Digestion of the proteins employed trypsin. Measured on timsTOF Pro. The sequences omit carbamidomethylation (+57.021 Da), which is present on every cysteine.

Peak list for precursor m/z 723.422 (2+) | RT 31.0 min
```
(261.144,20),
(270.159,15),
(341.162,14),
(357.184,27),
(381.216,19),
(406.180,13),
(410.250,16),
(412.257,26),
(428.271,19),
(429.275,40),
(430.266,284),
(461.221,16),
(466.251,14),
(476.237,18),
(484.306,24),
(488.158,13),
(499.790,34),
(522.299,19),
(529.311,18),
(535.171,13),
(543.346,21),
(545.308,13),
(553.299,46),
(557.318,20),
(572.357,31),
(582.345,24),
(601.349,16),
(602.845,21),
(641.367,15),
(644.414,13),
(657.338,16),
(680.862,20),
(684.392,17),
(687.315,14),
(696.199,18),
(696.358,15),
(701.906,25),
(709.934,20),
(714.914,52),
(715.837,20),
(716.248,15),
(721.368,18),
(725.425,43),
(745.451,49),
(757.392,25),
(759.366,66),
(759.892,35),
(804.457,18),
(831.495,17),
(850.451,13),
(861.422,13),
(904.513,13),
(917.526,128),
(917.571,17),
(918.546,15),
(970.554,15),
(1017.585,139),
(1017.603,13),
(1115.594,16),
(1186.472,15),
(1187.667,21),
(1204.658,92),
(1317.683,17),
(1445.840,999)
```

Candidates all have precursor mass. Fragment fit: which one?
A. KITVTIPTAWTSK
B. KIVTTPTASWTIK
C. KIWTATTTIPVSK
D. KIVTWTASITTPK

Answer: C

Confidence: confident
Fragment annotation:
410.250 → b3-H2O
412.257 → y4-H2O
428.271 → b3
430.266 → y4
499.790 → b9-H2O++
529.311 → b4
543.346 → y5
557.318 → b10++
582.345 → b5-H2O
641.367 → b12-H2O++
714.914 → precursor-NH3++
745.451 → y7
917.526 → y9
1204.658 → y11
1445.840 → precursor